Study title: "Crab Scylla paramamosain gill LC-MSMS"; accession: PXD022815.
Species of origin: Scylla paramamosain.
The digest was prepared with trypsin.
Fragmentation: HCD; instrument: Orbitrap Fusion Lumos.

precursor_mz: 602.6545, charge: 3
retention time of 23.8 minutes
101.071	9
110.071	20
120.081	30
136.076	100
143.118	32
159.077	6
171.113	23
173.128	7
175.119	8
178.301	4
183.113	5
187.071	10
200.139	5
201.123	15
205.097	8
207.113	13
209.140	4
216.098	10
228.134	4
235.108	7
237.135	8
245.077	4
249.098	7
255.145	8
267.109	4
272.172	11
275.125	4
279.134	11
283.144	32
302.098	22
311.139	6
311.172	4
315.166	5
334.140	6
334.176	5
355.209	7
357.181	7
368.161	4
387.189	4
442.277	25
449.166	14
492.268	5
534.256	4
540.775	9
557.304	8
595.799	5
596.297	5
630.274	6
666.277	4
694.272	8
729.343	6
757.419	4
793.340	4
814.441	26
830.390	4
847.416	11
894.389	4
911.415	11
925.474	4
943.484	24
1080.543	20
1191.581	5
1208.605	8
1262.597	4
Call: LSQVAVQHEGSLDAVPR, very high
Elemental formula: C77H128N24O26
Calculated mass: 1804.9432 Da
Precursor mass error: -0.8 ppm
Intensity explained: 34%
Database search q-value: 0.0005
Protein: glutathione transferase (O3P69_008635, A0AAW0SL11)
Protein positions: 178-194
Neutral mass: 1804.942 Da
Assigned peaks:
* 175.119 = y1
* 272.172 = y2
* 442.277 = y4
* 557.304 = y5
* 757.419 = y7
* 814.441 = y8
* 943.484 = y9
* 1080.543 = y10
* 540.775 = y10++
* 1208.605 = y11
* 201.123 = b2
* 255.145 = y2-NH3
* 925.474 = y9-H2O
* 1191.581 = y11-NH3
* 595.799 = y11-H2O++
* 596.297 = y11-NH3++
* 183.113 = b2-H2O
* 311.172 = b3-H2O
* 173.128 = a2
* 315.166 = int SQV
* 387.189 = int EGSL
* 101.071 = imm. Q
* 110.071 = imm. H